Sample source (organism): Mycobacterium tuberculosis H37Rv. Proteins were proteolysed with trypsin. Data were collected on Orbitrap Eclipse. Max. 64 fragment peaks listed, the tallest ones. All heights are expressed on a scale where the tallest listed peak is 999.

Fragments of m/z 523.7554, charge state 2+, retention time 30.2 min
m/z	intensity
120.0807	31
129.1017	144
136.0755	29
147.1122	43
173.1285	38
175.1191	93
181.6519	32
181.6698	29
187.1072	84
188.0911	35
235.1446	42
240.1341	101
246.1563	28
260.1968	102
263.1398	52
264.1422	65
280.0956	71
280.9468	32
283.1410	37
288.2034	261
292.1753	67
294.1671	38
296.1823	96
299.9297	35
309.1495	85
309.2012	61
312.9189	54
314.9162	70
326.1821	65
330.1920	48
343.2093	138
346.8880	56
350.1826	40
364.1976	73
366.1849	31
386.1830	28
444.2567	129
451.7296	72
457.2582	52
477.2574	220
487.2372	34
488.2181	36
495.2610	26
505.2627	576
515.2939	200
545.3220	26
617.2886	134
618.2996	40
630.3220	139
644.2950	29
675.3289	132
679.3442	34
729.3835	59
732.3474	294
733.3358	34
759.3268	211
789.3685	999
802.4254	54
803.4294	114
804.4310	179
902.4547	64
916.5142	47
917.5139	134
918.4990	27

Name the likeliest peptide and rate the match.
{"GSIGGC[Carbamidomethyl]ATPAR": 0.99}

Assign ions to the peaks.
175.1191 y_1, 246.1563 y_2, 343.2093 y_3, 444.2567 y_4, 515.2939 y_5, 675.3289 y_6, 732.3474 y_7, 789.3685 y_8, 902.4547 y_9, 451.7296 y_9^2, 326.1821 y_3-NH3, 386.1830 y_8-H2O^2, 240.1341 b_3-H2O

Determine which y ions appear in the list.
y1, y2, y3, y4, y5, y6, y7, y8 and y9.

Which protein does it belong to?
Large ribosomal subunit protein uL3 (rplC, P9WH87), residues 149 to 159.